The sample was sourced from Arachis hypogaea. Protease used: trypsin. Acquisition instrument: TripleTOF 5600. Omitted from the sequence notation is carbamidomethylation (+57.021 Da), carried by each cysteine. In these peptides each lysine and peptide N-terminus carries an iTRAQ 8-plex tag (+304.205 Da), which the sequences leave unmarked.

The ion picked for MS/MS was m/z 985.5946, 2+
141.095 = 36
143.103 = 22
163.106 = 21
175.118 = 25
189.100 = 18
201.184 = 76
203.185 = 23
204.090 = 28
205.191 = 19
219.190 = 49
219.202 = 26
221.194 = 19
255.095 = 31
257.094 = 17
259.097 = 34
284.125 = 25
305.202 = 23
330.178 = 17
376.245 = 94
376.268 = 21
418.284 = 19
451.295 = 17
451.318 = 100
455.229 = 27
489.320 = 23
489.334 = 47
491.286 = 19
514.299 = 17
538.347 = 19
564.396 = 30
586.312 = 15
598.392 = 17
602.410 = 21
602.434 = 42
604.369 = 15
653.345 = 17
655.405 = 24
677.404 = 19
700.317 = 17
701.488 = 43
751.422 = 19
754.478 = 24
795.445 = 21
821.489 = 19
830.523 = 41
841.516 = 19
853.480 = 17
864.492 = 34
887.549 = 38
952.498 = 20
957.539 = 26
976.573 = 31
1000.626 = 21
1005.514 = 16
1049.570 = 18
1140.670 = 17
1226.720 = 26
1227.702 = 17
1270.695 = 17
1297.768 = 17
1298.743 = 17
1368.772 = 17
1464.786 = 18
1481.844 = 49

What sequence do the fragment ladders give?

The precursor's neutral mass is 1969.175 Da, given m/z 985.5946 and charge 2+.

The y ions, taken from the C-terminus, build up from water plus a proton (19.018):
y1 451.318: +432.300 = K(+304.21)
y2 598.392: +147.074 = F
y3 655.405: +57.013 = G
y4 754.478: +99.073 = V
y5 841.516: +87.038 = S
y? 1140.670: +299.154 = a gap (could be L/I + W, in either order)
y? 1368.772: +228.102 = a gap (could be D + L/I, or E + V, or M + P, or N + N, in either order)
y? 1481.844: +113.072 = L/I
Last y -> MH+ (whole peptide): 488.34 = a gap (could be A + L/I, after taking off the terminal +304.21, in either order)

b ions read from the N-terminal end; the starting point is a proton (1.007):
b1 376.245: +375.238 = A with the terminal +304.21
b2 489.334: +113.089 = L/I
b3 602.410: +113.076 = L/I
b4 701.488: +99.078 = V
b5 830.523: +129.035 = E
b6 887.549: +57.026 = G
b7 1000.626: +113.077 = L/I

Joining the ladders at b 1000.626 and y 841.516: 129.05 = E

Answer: the peptide is AILVEGLESVGFK, with calculated mass 1969.171 Da. The masses do not tell L from I, so that choice is not read from the ladders.

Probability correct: 99%
Assigned peaks: 376.245 [b1+]; 451.318 [y1+]; 489.334 [b2+]; 598.392 [y2+]; 602.410 [b3+]; 655.405 [y3+]; 701.488 [b4+]; 754.478 [y4+]; 830.523 [b5+]; 841.516 [y5+]; 887.549 [b6+]; 976.573 [p-H2O++]; 1000.626 [b7+]; 1140.670 [y8+]; 1297.768 [b10-H2O+]; 1368.772 [y10+]; 1481.844 [y11+]